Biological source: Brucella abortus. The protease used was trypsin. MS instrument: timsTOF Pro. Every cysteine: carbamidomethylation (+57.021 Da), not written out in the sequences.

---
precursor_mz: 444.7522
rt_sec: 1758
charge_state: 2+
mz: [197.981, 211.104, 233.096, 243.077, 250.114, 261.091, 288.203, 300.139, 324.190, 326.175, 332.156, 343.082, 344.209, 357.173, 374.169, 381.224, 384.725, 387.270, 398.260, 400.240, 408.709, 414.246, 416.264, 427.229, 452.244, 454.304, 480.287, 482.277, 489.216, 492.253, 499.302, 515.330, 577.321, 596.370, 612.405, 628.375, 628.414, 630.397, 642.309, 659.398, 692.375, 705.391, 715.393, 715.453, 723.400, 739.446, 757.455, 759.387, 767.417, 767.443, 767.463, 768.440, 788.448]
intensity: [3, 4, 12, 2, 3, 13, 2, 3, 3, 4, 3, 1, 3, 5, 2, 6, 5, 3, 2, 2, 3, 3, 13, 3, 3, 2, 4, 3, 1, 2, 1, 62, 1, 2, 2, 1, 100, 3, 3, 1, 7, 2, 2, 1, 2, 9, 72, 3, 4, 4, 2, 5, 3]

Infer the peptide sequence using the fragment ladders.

The neutral mass of the precursor (m/z 444.7522, 2+) is 887.490 Da.

y ions: C-terminus first, starting mass water plus a proton (19.018):
y2 288.203: +269.185 = a mass that would fit L/I + R
y3 416.264: +128.061 = Q
y4 515.330: +99.066 = V
y5 628.414: +113.084 = L/I
y6 757.455: +129.041 = E
From the last y ion up to MH+: 131.04 = M

These singly charged ions give only part of the sequence: MELVQ<269.185>. L is written for L/I.

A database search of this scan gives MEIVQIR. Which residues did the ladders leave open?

The gap of 269.185 is IR, calculated 269.185.
Peptide mass: 887.490 Da (calculated).

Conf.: confident, 99%
Peak identities: 233.096 -> a2 | 243.077 -> b2-H2O | 261.091 -> b2 | 288.203 -> y2 | 416.264 -> y3 | 454.304 -> internal IVQI | 515.330 -> y4 | 628.414 -> y5 | 739.446 -> y6-H2O | 757.455 -> y6